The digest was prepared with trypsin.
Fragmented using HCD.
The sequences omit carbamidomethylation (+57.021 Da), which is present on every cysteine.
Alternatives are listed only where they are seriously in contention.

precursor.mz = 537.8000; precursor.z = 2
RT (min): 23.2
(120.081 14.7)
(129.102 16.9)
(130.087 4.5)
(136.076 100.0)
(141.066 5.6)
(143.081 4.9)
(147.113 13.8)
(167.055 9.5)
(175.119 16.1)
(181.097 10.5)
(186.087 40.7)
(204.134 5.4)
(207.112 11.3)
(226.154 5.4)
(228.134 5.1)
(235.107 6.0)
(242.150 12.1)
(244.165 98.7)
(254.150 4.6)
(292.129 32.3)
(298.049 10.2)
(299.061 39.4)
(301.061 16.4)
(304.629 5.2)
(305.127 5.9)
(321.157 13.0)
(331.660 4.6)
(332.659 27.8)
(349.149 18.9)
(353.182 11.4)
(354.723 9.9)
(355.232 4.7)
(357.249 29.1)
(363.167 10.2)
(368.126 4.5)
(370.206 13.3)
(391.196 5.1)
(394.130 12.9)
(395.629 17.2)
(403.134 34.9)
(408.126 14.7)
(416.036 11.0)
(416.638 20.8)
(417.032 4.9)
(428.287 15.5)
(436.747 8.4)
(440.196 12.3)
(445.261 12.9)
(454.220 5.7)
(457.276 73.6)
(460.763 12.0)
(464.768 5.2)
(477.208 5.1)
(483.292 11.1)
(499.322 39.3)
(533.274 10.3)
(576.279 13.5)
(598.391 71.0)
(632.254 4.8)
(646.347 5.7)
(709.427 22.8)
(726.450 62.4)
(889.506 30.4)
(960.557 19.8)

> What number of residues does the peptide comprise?
10 residues.

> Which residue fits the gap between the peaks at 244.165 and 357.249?
The spacing comes out at 113.084. That corresponds to leucine or isoleucine (L/I), residue mass 113.084.

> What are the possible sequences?
* [+43.0058]-AAYQVAALPK (prob. 0.99)

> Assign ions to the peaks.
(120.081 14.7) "n/a"
(129.102 16.9) "y1-H2O"
(130.087 4.5) "y1-NH3"
(136.076 100.0) "immonium Y"
(141.066 5.6) "n/a"
(143.081 4.9) "int AA"
(147.113 13.8) "y1"
(167.055 9.5) "n/a"
(175.119 16.1) "n/a"
(181.097 10.5) "n/a"
(186.087 40.7) "b2"
(204.134 5.4) "n/a"
(207.112 11.3) "int AY-CO"
(226.154 5.4) "y2-H2O"
(228.134 5.1) "int QV"
(235.107 6.0) "int AY"
(242.150 12.1) "int VAA"
(244.165 98.7) "y2"
(254.150 4.6) "n/a"
(292.129 32.3) "int YQ"
(298.049 10.2) "n/a"
(299.061 39.4) "n/a"
(301.061 16.4) "n/a"
(304.629 5.2) "n/a"
(305.127 5.9) "n/a"
(321.157 13.0) "a3"
(331.660 4.6) "n/a"
(332.659 27.8) "n/a"
(349.149 18.9) "b3"
(353.182 11.4) "n/a"
(354.723 9.9) "n/a"
(355.232 4.7) "int VAAL"
(357.249 29.1) "y3"
(363.167 10.2) "int AYQ"
(368.126 4.5) "n/a"
(370.206 13.3) "int QVAA"
(391.196 5.1) "int YQV"
(394.130 12.9) "n/a"
(395.629 17.2) "n/a"
(403.134 34.9) "n/a"
(408.126 14.7) "n/a"
(416.036 11.0) "n/a"
(416.638 20.8) "n/a"
(417.032 4.9) "n/a"
(428.287 15.5) "y4"
(436.747 8.4) "y8-NH3++"
(440.196 12.3) "n/a"
(445.261 12.9) "y8++"
(454.220 5.7) "n/a"
(457.276 73.6) "n/a"
(460.763 12.0) "n/a"
(464.768 5.2) "n/a"
(477.208 5.1) "b4"
(483.292 11.1) "n/a"
(499.322 39.3) "y5"
(533.274 10.3) "n/a"
(576.279 13.5) "b5"
(598.391 71.0) "y6"
(632.254 4.8) "n/a"
(646.347 5.7) "n/a"
(709.427 22.8) "y7-NH3"
(726.450 62.4) "y7"
(889.506 30.4) "y8"
(960.557 19.8) "y9"